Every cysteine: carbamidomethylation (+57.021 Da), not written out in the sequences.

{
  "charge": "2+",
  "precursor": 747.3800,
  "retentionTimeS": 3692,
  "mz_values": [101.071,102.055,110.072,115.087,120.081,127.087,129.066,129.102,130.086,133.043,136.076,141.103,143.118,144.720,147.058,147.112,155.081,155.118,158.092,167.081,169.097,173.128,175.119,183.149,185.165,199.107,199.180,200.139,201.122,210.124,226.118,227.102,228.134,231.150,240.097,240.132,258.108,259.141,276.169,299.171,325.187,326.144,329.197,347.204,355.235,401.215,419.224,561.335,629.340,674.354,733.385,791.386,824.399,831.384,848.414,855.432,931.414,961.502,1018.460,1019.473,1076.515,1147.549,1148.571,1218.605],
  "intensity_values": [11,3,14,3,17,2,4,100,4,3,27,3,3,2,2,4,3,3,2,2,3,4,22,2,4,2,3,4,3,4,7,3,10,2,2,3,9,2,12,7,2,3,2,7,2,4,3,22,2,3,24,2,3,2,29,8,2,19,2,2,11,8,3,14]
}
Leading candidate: FKAADLN(deam)GDLTATR (prob. 98%)
Modifications: deamidation on N7
Calculated mass: 1492.7522 Da
Precursor mass error: -4.5 ppm
Intensity explained: 42%
Bond coverage: 10 of 13
Protein's organism: Homo sapiens
Precursor neutral mass: 1492.745 Da
Peaks accounted for: immonium F at 120.08 | y1-NH3 at 158.09 | y1 at 175.12 | internal-AAD at 258.11 | b2-NH3 at 259.14 | b2 at 276.17 | b3-H2O at 329.20 | b3 at 347.20 | b4-NH3 at 401.22 | y5 at 561.34 | b6-NH3 at 629.34 | y7 at 733.39 | y8-NH3 at 831.38 | y8 at 848.41 | y9 at 961.50 | y10 at 1076.52 | b11 at 1147.55 | b12 at 1218.61

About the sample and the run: Sampled organism(s): Homo sapiens. Sample conditions: material: primary fibroblasts; treatment: interleukin 1-beta; extract: cytoplasmic fraction; method: Q Exactive, data-dependent, label-free. The protease here was trypsin. MS/MS fragmentation: HCD.